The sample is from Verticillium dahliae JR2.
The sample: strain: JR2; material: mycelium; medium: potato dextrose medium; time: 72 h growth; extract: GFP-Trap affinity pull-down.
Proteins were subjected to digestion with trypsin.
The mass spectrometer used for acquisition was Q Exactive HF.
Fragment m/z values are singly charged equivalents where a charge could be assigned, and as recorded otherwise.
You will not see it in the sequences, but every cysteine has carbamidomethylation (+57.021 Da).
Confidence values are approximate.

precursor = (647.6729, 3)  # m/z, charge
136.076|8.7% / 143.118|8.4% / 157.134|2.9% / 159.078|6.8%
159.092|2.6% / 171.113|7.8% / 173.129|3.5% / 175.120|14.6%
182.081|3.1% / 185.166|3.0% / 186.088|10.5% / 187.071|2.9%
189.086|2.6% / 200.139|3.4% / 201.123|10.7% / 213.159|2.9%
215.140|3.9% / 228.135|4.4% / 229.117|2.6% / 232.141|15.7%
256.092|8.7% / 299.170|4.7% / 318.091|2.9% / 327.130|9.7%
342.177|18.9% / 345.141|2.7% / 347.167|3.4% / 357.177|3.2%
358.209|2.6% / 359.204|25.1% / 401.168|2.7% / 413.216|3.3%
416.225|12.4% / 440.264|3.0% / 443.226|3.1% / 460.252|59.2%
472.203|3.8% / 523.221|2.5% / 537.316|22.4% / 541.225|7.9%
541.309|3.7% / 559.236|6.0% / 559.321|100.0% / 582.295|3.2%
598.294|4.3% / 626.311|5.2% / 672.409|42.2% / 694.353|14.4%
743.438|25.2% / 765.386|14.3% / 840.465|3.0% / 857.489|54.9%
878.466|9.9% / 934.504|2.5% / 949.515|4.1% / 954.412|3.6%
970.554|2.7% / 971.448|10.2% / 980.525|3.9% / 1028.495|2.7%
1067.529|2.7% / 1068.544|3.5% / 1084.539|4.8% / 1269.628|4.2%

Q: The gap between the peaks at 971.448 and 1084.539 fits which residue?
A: A difference of 113.091 is observed; it matches leucine or isoleucine (L/I), residue mass 113.084.

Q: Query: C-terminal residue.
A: That is arginine (R).

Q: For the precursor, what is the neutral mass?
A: 1939.997 Da, obtained as 3 × (m/z − 1.00728).

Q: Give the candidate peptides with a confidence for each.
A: AGIDDSIGQNLNALVTPSR
How sure: near certain

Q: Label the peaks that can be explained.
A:
559.321 y_5
460.252 y_4
857.489 y_8
672.409 y_6
743.438 y_7
359.204 y_3
342.177 y_3-NH3
175.120 y_1
201.123 internal SI
186.088 internal GQ
971.448 b_10
143.118 internal GI-CO
541.225 b_6-H2O
171.113 internal GI
559.236 b_6
1084.539 b_11
299.170 internal IGQ
228.135 internal NL
1269.628 b_13
472.203 b_5
541.309 y_5-H2O
954.412 b_10-NH3
173.129 internal SI-CO
200.139 internal NL-CO
413.216 internal IGQN
357.177 b_4
443.226 y_4-NH3
840.465 y_8-NH3
185.166 internal LV-CO
318.091 internal DDS
213.159 internal LV
970.554 y_9
401.168 internal GIDD
229.117 internal ID

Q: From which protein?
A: Uncharacterized protein (VDGE_07818, A0A2J8E0W6), residues 30 to 48 (not unique: other genes encoding it, 1).

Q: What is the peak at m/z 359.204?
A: That's y_3 at m/z 359.204, in other words the last 3 residues (PSR), charge 1+.

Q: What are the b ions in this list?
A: b4, b5, b6, b10, b11 and b13.

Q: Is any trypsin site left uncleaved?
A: Zero missed sites.